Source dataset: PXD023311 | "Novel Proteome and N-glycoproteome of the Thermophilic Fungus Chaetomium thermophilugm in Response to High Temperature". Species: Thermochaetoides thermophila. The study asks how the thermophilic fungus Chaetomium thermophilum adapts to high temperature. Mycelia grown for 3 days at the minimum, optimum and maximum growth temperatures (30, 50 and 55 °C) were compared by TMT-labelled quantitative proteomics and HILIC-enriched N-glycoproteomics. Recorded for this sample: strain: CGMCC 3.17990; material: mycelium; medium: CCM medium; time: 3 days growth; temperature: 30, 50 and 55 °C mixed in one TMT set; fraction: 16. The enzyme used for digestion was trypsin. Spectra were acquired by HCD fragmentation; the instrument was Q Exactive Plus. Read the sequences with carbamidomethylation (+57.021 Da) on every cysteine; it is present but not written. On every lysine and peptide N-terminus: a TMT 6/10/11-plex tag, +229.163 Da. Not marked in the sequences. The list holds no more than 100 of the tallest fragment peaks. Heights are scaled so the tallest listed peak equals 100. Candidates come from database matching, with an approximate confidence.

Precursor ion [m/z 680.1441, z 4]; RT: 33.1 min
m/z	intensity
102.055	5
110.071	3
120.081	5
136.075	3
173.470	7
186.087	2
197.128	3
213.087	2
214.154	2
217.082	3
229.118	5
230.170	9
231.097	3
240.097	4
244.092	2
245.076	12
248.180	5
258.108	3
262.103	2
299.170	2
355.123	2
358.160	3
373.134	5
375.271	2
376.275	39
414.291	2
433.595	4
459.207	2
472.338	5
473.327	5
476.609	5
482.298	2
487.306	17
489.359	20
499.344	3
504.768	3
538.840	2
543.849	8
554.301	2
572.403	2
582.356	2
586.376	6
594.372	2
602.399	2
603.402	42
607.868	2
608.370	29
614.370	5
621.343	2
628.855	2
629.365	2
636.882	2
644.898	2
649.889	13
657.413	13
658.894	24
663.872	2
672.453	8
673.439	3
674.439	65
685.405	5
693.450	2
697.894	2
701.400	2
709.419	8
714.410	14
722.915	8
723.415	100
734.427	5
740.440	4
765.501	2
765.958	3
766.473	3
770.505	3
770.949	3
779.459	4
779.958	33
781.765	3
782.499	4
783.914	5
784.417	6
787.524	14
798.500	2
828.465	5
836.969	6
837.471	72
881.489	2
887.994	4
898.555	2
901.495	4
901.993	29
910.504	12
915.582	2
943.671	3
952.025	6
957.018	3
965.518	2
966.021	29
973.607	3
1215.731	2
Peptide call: KTGLDLETEIDEQIANLK [0.99]
Modified residues: only the fixed ones; Calculated mass: 2716.5467 Da; Error: +0.2 ppm; Matched intensity: 75%; Cleavages seen: 13 of 17; Protein: Putative transcription factor involved in RNA polymerase II transcription regulation (CTHT_0004120, G0RZT5); Order not shown by the fragments: K1-D5
Peak annotations: y1 376.28; y2 489.36; y3 603.40; y4 674.44; y5 787.52; y6 915.58; b5 973.61; b5 2+ 487.31; b6 2+ 543.85; b7 1215.73; b7 2+ 608.37; b8 2+ 658.89; b9 2+ 723.42; b10 2+ 779.96; b11 2+ 837.47; b12 2+ 901.99; b13 2+ 966.02; y3-NH3 586.38; y4-NH3 657.41; y6-NH3 898.56; b8-H2O 2+ 649.89; b9-H2O 2+ 714.41; b10-H2O 2+ 770.95; b11-H2O 2+ 828.47; b13-H2O 2+ 957.02; AN internal 186.09; ET-H2O internal 213.09; DE-CO internal 217.08; LD internal 229.12; ET internal 231.10; EQ-H2O internal 240.10; DE internal 245.08; EQ internal 258.11; IAN internal 299.17; DEQ-H2O internal 355.12; DLE internal 358.16; DEQ internal 373.13; DLET internal 459.21; immonium E 102.06; cleaved tag 230.17